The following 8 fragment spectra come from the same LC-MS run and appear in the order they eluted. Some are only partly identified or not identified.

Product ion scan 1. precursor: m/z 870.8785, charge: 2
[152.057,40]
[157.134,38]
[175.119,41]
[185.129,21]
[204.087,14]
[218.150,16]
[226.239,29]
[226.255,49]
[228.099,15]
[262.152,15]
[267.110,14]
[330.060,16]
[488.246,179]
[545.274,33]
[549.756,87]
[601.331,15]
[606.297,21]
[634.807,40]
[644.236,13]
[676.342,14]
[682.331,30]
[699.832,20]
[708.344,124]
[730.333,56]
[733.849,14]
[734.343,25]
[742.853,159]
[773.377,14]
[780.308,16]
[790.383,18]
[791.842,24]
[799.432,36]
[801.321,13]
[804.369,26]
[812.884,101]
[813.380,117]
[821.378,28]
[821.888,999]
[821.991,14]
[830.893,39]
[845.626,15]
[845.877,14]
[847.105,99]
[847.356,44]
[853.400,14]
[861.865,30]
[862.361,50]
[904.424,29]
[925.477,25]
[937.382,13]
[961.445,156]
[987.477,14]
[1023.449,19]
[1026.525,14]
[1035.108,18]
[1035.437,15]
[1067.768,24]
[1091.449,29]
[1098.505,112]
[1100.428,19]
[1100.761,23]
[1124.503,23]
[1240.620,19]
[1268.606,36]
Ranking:
1. SAS[+79.9663]FGIHGNNNNSVSR - 98%
Monoisotopic mass: 1739.7377 Da
Peak labels:
mz,ion
175.119,y1
262.152,y2
676.342,y6
790.383,y7
904.424,y8
961.445,y9
1098.505,y10
549.756,y10++
606.297,y11++
1268.606,y12
634.807,y12++
708.344,y13++
791.842,y14++
780.308,b7
699.832,y13-NH3++
742.853,y14-H3PO4++
228.099,b3-H3PO4
545.274,b6-H3PO4
682.331,b7-H3PO4
853.400,b9-H3PO4
821.888,precursor-H3PO4++
861.865,precursor-H2O++
862.361,precursor-NH3++

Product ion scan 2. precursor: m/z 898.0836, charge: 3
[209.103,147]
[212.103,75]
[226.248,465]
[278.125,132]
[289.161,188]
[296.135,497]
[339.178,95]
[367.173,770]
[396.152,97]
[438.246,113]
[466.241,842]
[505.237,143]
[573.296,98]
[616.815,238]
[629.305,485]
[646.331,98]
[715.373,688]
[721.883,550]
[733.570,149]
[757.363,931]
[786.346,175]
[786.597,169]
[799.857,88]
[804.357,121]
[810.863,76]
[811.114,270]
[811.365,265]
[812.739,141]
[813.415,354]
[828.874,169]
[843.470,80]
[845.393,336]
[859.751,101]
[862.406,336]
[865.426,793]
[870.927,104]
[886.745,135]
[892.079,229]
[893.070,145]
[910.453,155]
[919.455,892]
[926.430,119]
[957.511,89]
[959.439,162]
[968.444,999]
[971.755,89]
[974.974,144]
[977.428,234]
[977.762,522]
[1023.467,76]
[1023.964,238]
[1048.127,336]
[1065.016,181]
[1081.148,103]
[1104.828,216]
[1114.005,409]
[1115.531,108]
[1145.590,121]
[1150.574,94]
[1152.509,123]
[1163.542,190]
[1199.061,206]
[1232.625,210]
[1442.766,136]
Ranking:
1. ASHAVYQPN[+0.9840]GGS[+79.9663]PISSTNKPISENR - 90%
Monoisotopic mass: 2691.2290 Da
Peak labels:
mz,ion
289.161,y2
505.237,y4
715.373,y6
843.470,y7
957.511,y8
1145.590,y10
573.296,y10++
1232.625,y11
616.815,y11++
1442.766,y13
721.883,y13++
862.406,y16++
968.444,y18++
1114.005,y20++
1163.542,y21++
1199.061,y22++
845.393,y23+++
296.135,b3
367.173,b4
466.241,b5
629.305,b6
757.363,b7
813.415,y16-H3PO4++
870.927,y17-H3PO4++
919.455,y18-H3PO4++
959.439,y18-H2O++
1023.467,y19-H2O++
1023.964,y19-NH3++
1065.016,y20-H3PO4++
278.125,b3-H2O
1152.509,b12-H3PO4
339.178,a4
438.246,a5
865.426,precursor-H3PO4+++
892.079,precursor-H2O+++
209.103,internal-HA

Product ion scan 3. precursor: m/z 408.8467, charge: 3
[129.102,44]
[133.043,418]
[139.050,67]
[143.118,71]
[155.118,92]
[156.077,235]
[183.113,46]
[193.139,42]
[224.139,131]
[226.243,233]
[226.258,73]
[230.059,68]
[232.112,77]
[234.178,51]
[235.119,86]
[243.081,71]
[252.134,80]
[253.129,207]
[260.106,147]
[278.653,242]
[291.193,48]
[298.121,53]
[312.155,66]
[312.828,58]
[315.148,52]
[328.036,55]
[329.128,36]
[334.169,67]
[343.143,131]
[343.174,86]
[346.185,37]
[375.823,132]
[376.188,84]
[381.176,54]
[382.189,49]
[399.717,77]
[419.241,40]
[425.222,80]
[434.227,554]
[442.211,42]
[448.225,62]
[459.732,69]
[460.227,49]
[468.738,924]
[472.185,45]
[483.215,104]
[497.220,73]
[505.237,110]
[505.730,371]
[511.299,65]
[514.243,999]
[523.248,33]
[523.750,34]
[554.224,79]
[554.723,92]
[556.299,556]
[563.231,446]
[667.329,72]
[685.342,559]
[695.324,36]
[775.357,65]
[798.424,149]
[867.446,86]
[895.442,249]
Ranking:
1. VC[+57.0215]S[+79.9663]LEFRPH - 99%
Monoisotopic mass: 1223.5158 Da
Peak labels:
mz,ion
156.077,y1
253.129,y2
556.299,y4
278.653,y4++
685.342,y5
343.174,y5++
798.424,y6
399.717,y6++
483.215,y7++
563.231,y8++
375.823,y8+++
260.106,b2
235.119,y2-H2O
667.329,y5-H2O
334.169,y5-H2O++
867.446,y7-H3PO4
434.227,y7-H3PO4++
514.243,y8-H3PO4++
554.224,y8-H2O++
554.723,y8-NH3++
329.128,b3-H3PO4
442.211,b4-H3PO4
232.112,a2
376.188,precursor-H3PO4+++
328.036,internal-C[+57.0215]S[+79.9663]
133.043,imm(C(cam))

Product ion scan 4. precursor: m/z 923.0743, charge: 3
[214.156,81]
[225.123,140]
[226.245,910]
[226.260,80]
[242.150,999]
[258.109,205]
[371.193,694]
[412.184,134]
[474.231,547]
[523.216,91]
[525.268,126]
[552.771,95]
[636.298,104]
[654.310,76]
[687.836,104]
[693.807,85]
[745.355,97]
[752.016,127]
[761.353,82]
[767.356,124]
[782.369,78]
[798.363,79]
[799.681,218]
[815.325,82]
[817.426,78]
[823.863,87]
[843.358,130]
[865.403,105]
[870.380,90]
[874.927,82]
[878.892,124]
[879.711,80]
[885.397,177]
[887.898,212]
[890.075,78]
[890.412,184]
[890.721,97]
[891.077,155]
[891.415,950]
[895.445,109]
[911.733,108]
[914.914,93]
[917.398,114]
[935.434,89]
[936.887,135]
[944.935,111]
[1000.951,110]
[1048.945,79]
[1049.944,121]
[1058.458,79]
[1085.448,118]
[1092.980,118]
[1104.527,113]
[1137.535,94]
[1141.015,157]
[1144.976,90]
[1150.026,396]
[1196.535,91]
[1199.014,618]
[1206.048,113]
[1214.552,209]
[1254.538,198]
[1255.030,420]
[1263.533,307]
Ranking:
1. IQEPDAQIS[+79.9663]SEN[+0.9840]GNVASENTKPSDR - 85%
Monoisotopic mass: 2766.1981 Da
Peak labels:
mz,ion
474.231,y4
817.426,y7
1104.527,y10
552.771,y10++
687.836,y13++
745.355,y14++
936.887,y17++
1092.980,y20++
1199.014,y22++
799.681,y22+++
1263.533,y23++
242.150,b2
371.193,b3
654.310,b6
782.369,b7
895.445,b8
887.898,y17-H3PO4++
1048.945,y19-NH3++
1150.026,y22-H3PO4++
1214.552,y23-H3PO4++
1254.538,y23-H2O++
1255.030,y23-NH3++
225.123,b2-NH3
636.298,b6-H2O
214.156,a2
890.412,precursor-H3PO4+++
917.398,precursor-NH3+++
258.109,internal-QE
412.184,internal-PDAQ
525.268,internal-PDAQI

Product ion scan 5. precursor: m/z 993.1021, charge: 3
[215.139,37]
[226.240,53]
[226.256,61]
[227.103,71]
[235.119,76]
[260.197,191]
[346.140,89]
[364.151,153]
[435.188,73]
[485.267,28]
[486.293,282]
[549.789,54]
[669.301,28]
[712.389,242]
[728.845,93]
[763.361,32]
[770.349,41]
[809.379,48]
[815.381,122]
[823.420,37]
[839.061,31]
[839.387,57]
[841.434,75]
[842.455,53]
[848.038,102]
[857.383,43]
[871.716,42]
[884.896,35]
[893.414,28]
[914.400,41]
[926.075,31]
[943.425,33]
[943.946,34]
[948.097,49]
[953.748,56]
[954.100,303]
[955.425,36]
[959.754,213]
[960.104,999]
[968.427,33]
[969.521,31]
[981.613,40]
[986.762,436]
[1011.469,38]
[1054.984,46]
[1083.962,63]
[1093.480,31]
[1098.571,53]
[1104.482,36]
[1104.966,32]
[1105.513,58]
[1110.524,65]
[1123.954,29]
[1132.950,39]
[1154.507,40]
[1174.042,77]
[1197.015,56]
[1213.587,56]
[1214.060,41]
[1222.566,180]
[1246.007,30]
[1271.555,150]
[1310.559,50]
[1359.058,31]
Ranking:
1. EAYAPHTSGPVNES[+79.9663]GGEDEKEPEPELK picked at isotope +1 - 99%
Monoisotopic mass: 2975.2710 Da
Peak labels:
mz,ion
260.197,y2
486.293,y4
712.389,y6
841.434,y7
969.521,y8
485.267,y8++
1098.571,y9
549.789,y9++
1213.587,y10
728.845,y13++
1154.507,y21++
1271.555,y23++
871.716,y24+++
926.075,y25+++
364.151,b3
435.188,b4
669.301,b6
770.349,b7
857.383,b8
914.400,b9
1110.524,b11
1132.950,b21++
1246.007,b23++
1359.058,b25++
823.420,y7-H2O
763.361,y14-H3PO4++
884.896,y16-H3PO4++
1054.984,y20-H3PO4++
1105.513,y21-H3PO4++
1174.042,y22-H3PO4++
1222.566,y23-H3PO4++
346.140,b3-H2O
1083.962,b21-H3PO4++
1123.954,b21-H2O++
1197.015,b23-H3PO4++
960.104,precursor-H3PO4+++
986.762,precursor-H2O+++
227.103,internal-EP
235.119,internal-PH

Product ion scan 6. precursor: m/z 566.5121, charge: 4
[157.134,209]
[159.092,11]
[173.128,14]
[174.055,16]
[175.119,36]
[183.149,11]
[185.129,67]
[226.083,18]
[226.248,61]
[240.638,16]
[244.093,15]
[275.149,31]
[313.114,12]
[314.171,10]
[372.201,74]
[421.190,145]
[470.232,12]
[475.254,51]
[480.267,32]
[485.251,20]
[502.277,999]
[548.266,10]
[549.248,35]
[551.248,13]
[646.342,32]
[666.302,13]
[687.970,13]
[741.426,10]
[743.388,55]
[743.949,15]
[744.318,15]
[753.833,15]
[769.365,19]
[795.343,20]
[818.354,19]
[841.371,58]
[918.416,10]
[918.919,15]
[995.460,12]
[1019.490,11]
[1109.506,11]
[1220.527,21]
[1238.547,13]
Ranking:
1. AIENSLEN[+0.9840]GHAWVPPS[+79.9663]PAHR - 90%
Monoisotopic mass: 2262.0219 Da
Peak labels:
mz,ion
175.119,y1
480.267,y4
240.638,y4++
744.318,y6
841.371,y7
421.190,y7++
753.833,y13++
818.354,y14++
918.416,y16++
185.129,b2
314.171,b3
275.149,y5-H3PO4++
646.342,y6-H3PO4
743.388,y7-H3PO4
372.201,y7-H3PO4++
769.365,y14-H3PO4++
157.134,a2
159.092,imm(W)
918.919,y16++ isotope

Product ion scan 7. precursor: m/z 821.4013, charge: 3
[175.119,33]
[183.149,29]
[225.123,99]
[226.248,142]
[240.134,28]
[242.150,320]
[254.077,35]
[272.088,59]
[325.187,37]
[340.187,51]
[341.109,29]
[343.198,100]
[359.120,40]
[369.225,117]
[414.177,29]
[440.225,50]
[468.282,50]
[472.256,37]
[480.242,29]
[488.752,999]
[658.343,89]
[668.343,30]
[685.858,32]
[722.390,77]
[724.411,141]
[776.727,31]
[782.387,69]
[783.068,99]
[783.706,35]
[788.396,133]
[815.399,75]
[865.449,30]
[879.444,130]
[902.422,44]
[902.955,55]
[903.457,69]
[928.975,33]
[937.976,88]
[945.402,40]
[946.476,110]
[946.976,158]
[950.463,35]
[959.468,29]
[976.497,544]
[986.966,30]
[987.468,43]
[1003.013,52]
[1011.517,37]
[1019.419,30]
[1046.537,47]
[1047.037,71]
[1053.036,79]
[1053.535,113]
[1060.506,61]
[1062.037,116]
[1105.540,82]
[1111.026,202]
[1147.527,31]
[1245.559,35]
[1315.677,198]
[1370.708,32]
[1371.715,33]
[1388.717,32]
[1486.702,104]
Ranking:
1. LQTFS[+79.9663]SFQKPLEPPNNNAPPR - 70%
2. LQTFSS[+79.9663]FQKPLEPPNNNAPPR - 25%
These differ only in where the modification sits.
Peak labels for the first candidate:
mz,ion
175.119,y1
369.225,y3
668.343,y6
782.387,y7
879.444,y8
440.225,y8++
976.497,y9
488.752,y9++
1105.540,y10
1315.677,y12
658.343,y12++
722.390,y13++
986.966,y17++
1060.506,y18++
1111.026,y19++
783.706,y20+++
242.150,b2
343.198,b3
1019.419,b8
1147.527,b9
1486.702,b12
959.468,y9-NH3
480.242,y9-NH3++
937.976,y17-H3PO4++
1011.517,y18-H3PO4++
1062.037,y19-H3PO4++
225.123,b2-NH3
325.187,b3-H2O
472.256,b4-H2O
1388.717,b12-H3PO4
1047.037,b19-H3PO4++
815.399,precursor-H2O+++
340.187,internal-PLE
468.282,internal-KPLE
987.468,y17++ isotope

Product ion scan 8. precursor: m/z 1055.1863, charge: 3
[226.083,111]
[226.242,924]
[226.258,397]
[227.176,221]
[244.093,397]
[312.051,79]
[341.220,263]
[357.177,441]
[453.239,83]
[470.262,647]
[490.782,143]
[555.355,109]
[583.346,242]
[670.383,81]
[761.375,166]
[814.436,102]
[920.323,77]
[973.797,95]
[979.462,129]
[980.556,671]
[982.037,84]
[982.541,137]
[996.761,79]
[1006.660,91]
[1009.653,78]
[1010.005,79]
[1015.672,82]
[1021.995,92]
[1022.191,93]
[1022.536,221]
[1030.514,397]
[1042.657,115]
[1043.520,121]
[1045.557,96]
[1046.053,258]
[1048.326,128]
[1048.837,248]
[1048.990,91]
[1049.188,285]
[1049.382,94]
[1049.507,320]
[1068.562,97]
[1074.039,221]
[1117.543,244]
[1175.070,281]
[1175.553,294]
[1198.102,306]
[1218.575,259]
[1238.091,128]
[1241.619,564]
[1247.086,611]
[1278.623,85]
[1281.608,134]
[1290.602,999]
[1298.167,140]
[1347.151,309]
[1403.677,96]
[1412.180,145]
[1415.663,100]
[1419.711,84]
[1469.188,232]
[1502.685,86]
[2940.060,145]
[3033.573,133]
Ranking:
1. LINELSGSDSSPTTNTIERS[+79.9663]PPPVQSLSR picked at isotope +1 - 70%
2. LINELSGSDSSPTTNT[+79.9663]IERSPPPVQSLSR picked at isotope +1 - 5%
3. LINELSGSDSSPTT[+79.9663]NTIERSPPPVQSLSR picked at isotope +1 - 5%
These differ only in where the modification sits.
Peak labels for the first candidate:
mz,ion
980.556,y9
490.782,y9++
1030.514,y18++
1074.039,y19++
1117.543,y20++
1175.070,y21++
1218.575,y22++
1247.086,y23++
1290.602,y24++
1347.151,y25++
979.462,y27+++
227.176,b2
341.220,b3
470.262,b4
583.346,b5
670.383,b6
814.436,b8
1415.663,y12-NH3
1021.995,y18-NH3++
1068.562,y20-H3PO4++
1198.102,y23-H3PO4++
1238.091,y23-H2O++
1241.619,y24-H3PO4++
1281.608,y24-H2O++
1298.167,y25-H3PO4++
1419.711,y27-H3PO4++
453.239,b4-NH3
555.355,a5
1022.191,precursor-H3PO4+++
1048.837,precursor-H2O+++
1049.188,precursor-NH3+++
226.083,internal-NE-H2O
244.093,internal-NE
357.177,internal-INE

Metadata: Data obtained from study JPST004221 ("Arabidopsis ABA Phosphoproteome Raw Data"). The sample was obtained from Arabidopsis thaliana. The sample: strain: Col-0; genotype: wild type; material: shoot; treatment: abscisic acid (ABA); dose: 50 µM; time: 90 min; extract: phosphopeptide enrichment (HAMMOC). Peptides were produced with trypsin as the protease. The instrument was Q Exactive, and the fragmentation method was HCD.